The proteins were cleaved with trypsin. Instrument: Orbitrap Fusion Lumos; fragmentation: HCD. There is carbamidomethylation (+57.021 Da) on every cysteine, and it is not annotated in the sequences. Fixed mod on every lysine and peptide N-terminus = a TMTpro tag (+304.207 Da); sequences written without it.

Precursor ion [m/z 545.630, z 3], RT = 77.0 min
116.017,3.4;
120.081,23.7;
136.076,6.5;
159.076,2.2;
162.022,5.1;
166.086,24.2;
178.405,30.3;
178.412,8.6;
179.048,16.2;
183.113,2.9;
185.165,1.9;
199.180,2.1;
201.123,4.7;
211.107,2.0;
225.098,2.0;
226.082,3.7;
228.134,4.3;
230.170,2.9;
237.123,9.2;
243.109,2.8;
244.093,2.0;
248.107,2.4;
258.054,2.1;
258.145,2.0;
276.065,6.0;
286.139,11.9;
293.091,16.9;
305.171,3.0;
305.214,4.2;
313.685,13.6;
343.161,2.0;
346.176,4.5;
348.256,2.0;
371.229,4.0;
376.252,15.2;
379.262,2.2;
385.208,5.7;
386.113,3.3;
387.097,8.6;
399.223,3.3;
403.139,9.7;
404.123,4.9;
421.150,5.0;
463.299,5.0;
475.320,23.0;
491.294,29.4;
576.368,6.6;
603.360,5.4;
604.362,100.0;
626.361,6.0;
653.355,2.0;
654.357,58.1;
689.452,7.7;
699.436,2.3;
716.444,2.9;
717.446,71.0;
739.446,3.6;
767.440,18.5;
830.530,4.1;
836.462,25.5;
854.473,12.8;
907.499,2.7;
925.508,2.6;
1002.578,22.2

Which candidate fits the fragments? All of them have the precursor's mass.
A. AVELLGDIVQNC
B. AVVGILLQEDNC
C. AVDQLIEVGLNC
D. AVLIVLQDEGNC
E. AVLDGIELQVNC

A fits best. Matched b and y ion counts: 9 for A, 4 for B, 4 for C, 4 for D and 5 for E.

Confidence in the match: confident
What each peak is: 179.048 -> y1; 228.134 -> int. VQ; 243.109 -> int. QN; 276.065 -> y2-NH3; 286.139 -> int. LGD; 293.091 -> y2; 305.214 -> cleaved tag; 348.256 -> a1; 376.252 -> b1; 385.208 -> int. GDIV; 399.223 -> int. LLGD; 403.139 -> y3-H2O; 404.123 -> y3-NH3; 421.150 -> y3; 475.320 -> b2; 576.368 -> a3; 604.362 -> b3; 689.452 -> a4; 699.436 -> b4-H2O; 717.446 -> b4; 830.530 -> b5; 1002.578 -> b7